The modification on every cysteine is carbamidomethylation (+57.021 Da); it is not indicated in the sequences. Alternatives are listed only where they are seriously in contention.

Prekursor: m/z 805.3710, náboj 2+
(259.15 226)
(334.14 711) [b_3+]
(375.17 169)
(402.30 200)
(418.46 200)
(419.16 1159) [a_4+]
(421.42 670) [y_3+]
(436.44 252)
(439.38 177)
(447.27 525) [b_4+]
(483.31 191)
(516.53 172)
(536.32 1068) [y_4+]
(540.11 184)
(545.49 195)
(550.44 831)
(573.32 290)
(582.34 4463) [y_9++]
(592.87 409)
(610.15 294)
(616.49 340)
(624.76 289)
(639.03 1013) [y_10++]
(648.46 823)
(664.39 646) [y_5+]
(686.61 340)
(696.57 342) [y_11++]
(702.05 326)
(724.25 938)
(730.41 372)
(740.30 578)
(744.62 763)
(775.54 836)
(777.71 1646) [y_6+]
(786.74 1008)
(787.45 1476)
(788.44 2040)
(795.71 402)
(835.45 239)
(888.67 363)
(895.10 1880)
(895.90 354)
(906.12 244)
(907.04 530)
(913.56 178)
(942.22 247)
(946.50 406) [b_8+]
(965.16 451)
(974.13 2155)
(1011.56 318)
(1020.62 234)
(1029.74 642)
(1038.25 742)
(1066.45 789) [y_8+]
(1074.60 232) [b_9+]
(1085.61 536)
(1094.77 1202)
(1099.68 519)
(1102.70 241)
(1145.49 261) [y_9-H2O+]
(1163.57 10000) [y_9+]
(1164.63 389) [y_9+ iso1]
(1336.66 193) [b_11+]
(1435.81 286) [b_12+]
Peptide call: FADLPCELQDM[Oxidation]VR (99%)
Modifications: oxidation on M11
Chemical formula: C68H108N18O23S2
Precursor mass error: -0.1 ppm
Cleavages seen: 10 of 12
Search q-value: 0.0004
Protein: Tight junction-associated protein 1 (TJAP1, Q5JTD0)
Residues: 191-203
Organism: Homo sapiens
Precursor neutral mass: 1608.727 Da
Residues the ladder does not order: F1-A2, C6-E7

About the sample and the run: The material is from Homo sapiens. Sample conditions: strain: MCF-7; material: cells; extract: immunoprecipitate, in-gel trypsin digest. The proteins had been digested by trypsin. Low-resolution MS/MS; allow 0.5 m/z on fragment masses.